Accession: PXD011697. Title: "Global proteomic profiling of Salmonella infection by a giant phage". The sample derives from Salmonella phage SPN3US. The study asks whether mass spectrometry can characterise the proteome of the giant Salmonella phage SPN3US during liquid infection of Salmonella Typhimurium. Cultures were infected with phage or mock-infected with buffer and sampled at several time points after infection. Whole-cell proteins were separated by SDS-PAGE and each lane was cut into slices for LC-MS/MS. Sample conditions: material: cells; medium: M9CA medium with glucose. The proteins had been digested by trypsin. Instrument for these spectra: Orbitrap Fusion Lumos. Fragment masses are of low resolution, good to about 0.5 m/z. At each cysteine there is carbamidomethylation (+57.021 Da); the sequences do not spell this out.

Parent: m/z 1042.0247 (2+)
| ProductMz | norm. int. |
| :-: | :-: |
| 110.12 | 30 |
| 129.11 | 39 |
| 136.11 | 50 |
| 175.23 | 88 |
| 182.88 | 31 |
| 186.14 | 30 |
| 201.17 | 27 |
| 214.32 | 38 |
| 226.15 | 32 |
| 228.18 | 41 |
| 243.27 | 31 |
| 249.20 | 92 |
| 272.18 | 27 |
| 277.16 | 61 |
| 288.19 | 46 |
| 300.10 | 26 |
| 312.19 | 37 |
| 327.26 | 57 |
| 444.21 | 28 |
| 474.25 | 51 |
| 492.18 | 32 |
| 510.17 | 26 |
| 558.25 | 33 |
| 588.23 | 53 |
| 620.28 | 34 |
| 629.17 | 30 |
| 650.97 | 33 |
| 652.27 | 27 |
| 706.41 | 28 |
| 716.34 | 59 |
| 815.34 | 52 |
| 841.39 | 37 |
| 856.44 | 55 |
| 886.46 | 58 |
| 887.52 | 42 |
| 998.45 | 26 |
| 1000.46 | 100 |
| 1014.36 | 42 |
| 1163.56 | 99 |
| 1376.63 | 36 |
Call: LYTNQSNVYNAVQNWLR - confident, 99%
Chemical formula: C93H139N27O28 | Monoisotopic mass: 2082.0283 Da | Mass error: +3.1 ppm | Explained intensity: 54% | Measured neutral mass: 2082.035 Da
Assignments: y8 at 1000.46, y9 at 1163.56, a2 at 249.20, y1 at 175.23, b2 at 277.16, y5 at 716.34, y7 at 886.46, y4 at 588.23, y6 at 815.34, y3 at 474.25, imm Y at 136.11, y2 at 288.19, y7 isotope at 887.52, y11 at 1376.63, b5 at 620.28, b4 at 492.18